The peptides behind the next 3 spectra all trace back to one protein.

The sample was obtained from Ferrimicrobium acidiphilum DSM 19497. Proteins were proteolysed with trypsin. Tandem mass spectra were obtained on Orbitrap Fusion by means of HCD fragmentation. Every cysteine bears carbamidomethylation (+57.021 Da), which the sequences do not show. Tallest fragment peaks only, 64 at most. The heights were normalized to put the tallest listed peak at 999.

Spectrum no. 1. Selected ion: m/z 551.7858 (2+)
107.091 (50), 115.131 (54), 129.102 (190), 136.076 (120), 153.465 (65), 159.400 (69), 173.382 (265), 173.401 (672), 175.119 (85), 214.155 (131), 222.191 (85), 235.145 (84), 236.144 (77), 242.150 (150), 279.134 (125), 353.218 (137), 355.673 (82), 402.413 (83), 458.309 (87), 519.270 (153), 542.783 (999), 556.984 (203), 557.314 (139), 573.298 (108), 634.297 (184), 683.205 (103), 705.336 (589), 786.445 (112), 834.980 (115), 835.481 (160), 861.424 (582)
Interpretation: QLGVADSWAR
Probability correct: 99%
Peak annotations:
175.119,y1
214.155,a2
242.150,b2
519.270,y4
542.783,p-H2O²⁺
634.297,y5
705.336,y6
861.424,y8

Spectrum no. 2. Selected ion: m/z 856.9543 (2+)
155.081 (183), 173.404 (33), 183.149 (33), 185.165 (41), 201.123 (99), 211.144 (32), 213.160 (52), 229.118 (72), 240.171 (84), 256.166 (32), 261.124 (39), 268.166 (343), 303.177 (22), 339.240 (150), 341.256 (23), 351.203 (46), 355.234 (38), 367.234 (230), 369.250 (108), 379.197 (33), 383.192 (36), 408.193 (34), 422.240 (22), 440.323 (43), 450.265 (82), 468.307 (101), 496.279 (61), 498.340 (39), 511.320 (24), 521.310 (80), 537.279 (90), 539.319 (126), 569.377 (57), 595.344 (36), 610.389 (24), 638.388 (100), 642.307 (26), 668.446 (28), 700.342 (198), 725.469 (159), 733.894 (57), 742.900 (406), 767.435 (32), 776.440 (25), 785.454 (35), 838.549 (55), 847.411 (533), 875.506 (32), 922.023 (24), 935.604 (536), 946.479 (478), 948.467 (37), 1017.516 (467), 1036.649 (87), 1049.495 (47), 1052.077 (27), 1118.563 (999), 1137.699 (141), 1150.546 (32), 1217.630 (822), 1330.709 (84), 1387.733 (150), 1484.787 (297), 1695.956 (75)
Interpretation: VEPGIVTAVFYSFAGR
Probability correct: 99%
Peak annotations:
155.081,internal PG
185.165,internal IV-CO
201.123,a2
213.160,internal IV
229.118,b2
268.166,internal PGI
303.177,y3
367.234,internal PGIV
383.192,b4
496.279,b5
537.279,y5
539.319,internal PGIVTA
595.344,b6
700.342,y6
733.894,y14-H2O²⁺
742.900,y14²⁺
767.435,b8
847.411,y7
946.479,y8
1017.516,y9
1118.563,y10
1217.630,y11
1330.709,y12
1387.733,y13
1484.787,y14

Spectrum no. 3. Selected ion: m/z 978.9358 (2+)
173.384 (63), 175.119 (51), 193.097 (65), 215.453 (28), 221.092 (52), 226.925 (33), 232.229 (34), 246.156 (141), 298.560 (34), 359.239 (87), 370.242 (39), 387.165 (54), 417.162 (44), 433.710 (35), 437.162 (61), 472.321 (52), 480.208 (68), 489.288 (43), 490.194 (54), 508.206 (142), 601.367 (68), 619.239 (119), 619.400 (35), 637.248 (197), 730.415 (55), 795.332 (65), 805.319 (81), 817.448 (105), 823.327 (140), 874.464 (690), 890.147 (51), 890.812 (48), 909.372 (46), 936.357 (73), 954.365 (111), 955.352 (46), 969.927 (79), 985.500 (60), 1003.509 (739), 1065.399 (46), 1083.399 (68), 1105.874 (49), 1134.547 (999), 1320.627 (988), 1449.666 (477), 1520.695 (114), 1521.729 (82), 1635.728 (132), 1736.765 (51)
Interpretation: GYTDAEWMEGSEELIAR
Probability correct: 99%
Peak annotations:
175.119,y1
193.097,a2
221.092,b2
246.156,y2
359.239,y3
387.165,internal AEW
417.162,internal TDAE
437.162,b4
472.321,y4
480.208,a5
490.194,b5-H2O
508.206,b5
601.367,y5
619.239,b6-H2O
637.248,b6
730.415,y6
795.332,a7
805.319,b7-H2O
817.448,y7
823.327,b7
874.464,y8
936.357,b8-H2O
954.365,b8
969.927,p-H2O²⁺
985.500,y9-H2O
1003.509,y9
1065.399,b9-H2O
1083.399,b9
1134.547,y10
1320.627,y11
1449.666,y12
1520.695,y13
1635.728,y14
1736.765,y15

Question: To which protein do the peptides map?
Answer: Uncharacterized protein (FEAC_23570, A0A0D8FRH0).

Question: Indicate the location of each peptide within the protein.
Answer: QLGVADSWAR (36-45), VEPGIVTAVFYSFAGR (57-72), GYTDAEWMEGSEELIAR (205-221).

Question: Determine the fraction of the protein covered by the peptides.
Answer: 43 of its 294 residues (15%).